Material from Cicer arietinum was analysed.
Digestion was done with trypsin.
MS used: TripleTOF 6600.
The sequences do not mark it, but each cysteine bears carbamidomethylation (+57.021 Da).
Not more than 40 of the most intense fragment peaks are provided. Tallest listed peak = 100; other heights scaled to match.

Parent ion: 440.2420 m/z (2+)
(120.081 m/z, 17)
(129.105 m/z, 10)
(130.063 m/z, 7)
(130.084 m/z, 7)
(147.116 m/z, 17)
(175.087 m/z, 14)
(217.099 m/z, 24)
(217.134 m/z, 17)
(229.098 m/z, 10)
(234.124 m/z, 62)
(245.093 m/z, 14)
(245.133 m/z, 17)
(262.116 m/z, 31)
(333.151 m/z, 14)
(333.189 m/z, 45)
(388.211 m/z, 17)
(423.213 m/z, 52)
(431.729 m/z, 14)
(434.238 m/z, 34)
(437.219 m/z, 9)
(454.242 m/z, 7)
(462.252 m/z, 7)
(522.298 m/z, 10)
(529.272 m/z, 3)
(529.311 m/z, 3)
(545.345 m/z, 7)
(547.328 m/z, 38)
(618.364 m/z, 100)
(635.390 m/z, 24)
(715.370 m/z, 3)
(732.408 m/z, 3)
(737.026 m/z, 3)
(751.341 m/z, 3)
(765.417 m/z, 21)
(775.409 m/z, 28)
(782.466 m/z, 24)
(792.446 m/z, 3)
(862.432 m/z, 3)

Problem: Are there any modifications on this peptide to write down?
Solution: No modifications to list.

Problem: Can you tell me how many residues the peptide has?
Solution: It contains 7 residues.

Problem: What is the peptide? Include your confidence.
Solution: NFALTWK, 90%

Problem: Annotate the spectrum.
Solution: 120.081 = immonium F; 130.084 = y_1-NH3; 147.116 = y_1; 234.124 = a_2; 245.093 = b_2-NH3; 262.116 = b_2; 333.151 = b_3; 333.189 = y_2; 431.729 = p-NH3++; 434.238 = y_3; 529.272 = b_5-H2O; 529.311 = y_4-H2O; 547.328 = y_4; 618.364 = y_5; 715.370 = b_6-H2O; 765.417 = y_6

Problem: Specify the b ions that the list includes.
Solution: b2 and b3.